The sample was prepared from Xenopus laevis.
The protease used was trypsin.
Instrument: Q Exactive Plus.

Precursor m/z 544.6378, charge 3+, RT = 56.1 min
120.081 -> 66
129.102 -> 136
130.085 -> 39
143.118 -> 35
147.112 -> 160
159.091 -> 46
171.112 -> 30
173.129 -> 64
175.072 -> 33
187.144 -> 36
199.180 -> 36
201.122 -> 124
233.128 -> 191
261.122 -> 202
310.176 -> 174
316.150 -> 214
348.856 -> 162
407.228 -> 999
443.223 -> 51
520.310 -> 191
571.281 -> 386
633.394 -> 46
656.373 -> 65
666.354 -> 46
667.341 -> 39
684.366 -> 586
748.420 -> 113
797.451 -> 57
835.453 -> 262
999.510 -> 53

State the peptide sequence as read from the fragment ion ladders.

Given a precursor m/z of 544.6378 and a charge of 3+, the neutral mass equals 1630.892 Da.

y series | from C-terminus | start H2O + H+ (19.018):
y1 147.112: +128.094 = K
y2 310.176: +163.064 = Y
y3 407.228: +97.052 = P
y4 520.310: +113.082 = L/I
y5 633.394: +113.084 = L/I
y6 748.420: +115.026 = D
y7 835.453: +87.033 = S
Step from the last y ion to MH+: 796.45 = a stretch of undetermined residues

b ladder as read from the N-terminus, with a proton (1.007) as the base:
b ion 443.223: +442.216 = a stretch of undetermined residues
b ion 571.281: +128.058 = possibly Q, or A + G
b ion 684.366: +113.085 = L/I
b ion 797.451: +113.085 = L/I
b ion 999.510: +202.059 = possibly A + M, or C + V, or D + S

From these steps alone: [gap 442.216][gap 128.058]LLSDLLPYK. Each L may be isoleucine.

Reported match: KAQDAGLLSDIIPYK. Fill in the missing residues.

The gap of 442.216 is KAQD, calculated 442.218.
The gap of 128.058 is AG, calculated 128.059.
Whole peptide: calculated 1630.893 Da, measured 1630.892.

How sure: secure
Fragment assignments: y1-H2O 129.102, y1-NH3 130.085, internal-GL-CO 143.118, y1 147.112, internal-GL 171.112, internal-LS-CO 173.129, internal-LS 201.122, internal-PY-CO 233.128, internal-PY 261.122, y2 310.176, internal-LSD 316.150, y3 407.228, b4 443.223, y4 520.310, b6 571.281, y5 633.394, a7 656.373, b7-H2O 666.354, b7-NH3 667.341, b7 684.366, y6 748.420, b8 797.451, y7 835.453, b10 999.510